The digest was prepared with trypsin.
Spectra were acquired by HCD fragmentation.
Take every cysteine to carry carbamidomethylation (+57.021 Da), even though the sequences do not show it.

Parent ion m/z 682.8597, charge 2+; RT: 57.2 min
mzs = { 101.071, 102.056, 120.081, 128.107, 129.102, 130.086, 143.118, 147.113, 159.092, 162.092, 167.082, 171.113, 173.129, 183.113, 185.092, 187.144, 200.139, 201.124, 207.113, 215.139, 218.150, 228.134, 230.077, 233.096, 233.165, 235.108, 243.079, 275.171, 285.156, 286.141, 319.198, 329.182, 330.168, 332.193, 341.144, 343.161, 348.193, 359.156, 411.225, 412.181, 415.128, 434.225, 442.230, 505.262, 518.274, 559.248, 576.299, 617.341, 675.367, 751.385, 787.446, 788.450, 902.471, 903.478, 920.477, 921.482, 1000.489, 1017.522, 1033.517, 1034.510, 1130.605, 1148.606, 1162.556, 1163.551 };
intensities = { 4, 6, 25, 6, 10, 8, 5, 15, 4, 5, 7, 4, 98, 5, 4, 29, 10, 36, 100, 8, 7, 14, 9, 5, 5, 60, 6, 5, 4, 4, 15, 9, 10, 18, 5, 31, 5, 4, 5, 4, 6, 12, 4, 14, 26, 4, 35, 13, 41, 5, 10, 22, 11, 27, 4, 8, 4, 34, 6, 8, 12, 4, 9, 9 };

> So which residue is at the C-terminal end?
K, lysine.

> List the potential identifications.
SFINDIVAADTAK (confident)

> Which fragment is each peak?
imm(F) = 120.081; y1-H2O+ = 129.102; y1-NH3+ = 130.086; internal-VA-CO = 143.118; y1+ = 147.113; internal-VA = 171.113; y2-H2O+ = 200.139; y2-NH3+ = 201.124; a2+ = 207.113; y2+ = 218.150; internal-IN = 228.134; internal-ND = 230.077; b2+ = 235.108; y3+ = 319.198; y7-H2O++ = 329.182; internal-IND = 343.161; b3+ = 348.193; internal-AADT = 359.156; y4+ = 434.225; internal-NDIV = 442.230; y5+ = 505.262; b5-H2O+ = 559.248; y6+ = 576.299; y7+ = 675.367; y8+ = 788.450; y9+ = 903.478; y10-NH3+ = 1000.489; y10+ = 1017.522; y11+ = 1130.605
Likely also present: SIEMDGLVWGGAK, 2+, precursor 681.84. Ions: y3+ = 275.171; b3+ = 330.168; y4+ = 332.193; y5+ = 518.274; y6+ = 617.341; y8+ = 787.446; y9+ = 902.471; y10+ = 1033.517; y11+ = 1162.556